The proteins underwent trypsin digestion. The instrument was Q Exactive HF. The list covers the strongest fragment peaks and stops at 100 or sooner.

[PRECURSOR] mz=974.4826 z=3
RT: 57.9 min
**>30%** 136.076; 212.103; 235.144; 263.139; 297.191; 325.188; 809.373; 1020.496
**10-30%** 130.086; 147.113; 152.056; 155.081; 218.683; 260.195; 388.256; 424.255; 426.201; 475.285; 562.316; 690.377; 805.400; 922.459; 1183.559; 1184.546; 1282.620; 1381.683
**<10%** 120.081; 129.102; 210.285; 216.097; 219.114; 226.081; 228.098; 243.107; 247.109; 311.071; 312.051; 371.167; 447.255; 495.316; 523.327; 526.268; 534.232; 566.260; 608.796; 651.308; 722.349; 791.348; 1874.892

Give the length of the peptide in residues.
The peptide is 27 residues long.

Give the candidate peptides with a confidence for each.
YVYVGTYQNQPGGIVVYSQDQSSGALK [99%]

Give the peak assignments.
y1-H2O+ at 129.102 | y1-NH3+ at 130.086 | imm Y at 136.076 | y1+ at 147.113 | int(PG) at 155.081 | int(PGG) at 212.103 | int(SQ) at 216.097 | a2+ at 235.144 | int(QN) at 243.107 | y2+ at 260.195 | b2+ at 263.139 | int(PGGI) at 325.188 | int(QNQ) at 371.167 | y4+ at 388.256 | int(PGGIV) at 424.255 | b3+ at 426.201 | y5+ at 475.285 | int(YQNQ) at 534.232 | y6+ at 562.316 | y7+ at 690.377 | y8+ at 805.400 | y10+ at 1020.496 | y11+ at 1183.559 | y12+ at 1282.620 | y13+ at 1381.683

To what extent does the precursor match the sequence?
The error is +0.6 ppm relative to the theoretical m/z of 974.4820.

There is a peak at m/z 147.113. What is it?
That peak, m/z 147.113, is y1+: the last residue (K), charge 1+.

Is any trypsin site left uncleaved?
Zero missed sites.

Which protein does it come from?
Uncharacterized protein (PROFUN_00855, A0A2P6P050, Planoprotostelium fungivorum), residues 1726 to 1752.